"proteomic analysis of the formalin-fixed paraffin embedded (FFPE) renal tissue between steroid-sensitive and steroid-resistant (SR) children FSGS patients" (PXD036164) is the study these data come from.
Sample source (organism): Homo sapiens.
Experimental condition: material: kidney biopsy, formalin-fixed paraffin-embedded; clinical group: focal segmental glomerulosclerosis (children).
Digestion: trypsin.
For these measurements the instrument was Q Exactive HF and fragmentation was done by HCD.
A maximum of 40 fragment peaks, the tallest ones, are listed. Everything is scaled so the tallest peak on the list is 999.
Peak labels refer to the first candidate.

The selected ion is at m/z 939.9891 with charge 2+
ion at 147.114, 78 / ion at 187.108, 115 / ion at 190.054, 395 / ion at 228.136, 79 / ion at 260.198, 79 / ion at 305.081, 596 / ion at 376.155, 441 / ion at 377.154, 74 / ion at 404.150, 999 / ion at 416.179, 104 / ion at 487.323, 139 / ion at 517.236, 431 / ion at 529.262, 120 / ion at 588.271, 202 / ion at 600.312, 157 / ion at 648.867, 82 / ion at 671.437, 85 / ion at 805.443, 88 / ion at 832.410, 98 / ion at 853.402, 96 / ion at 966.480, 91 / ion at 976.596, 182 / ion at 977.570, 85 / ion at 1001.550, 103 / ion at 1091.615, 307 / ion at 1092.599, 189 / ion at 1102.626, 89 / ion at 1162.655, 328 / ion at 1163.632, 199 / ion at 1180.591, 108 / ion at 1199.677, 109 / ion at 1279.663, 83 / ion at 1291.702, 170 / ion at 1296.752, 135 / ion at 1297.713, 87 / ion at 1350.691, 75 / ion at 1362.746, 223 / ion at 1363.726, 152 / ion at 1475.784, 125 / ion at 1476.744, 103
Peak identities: b4 at 416.179, b5 at 529.262, y8 at 853.402, y11 at 1180.591, y12 at 1279.663, y13 at 1350.691
Match: [Formyl]-TTANLAVDVIASSFGQTR - 0.40 / something else - 0.60
Precursor neutral mass: 1877.964 Da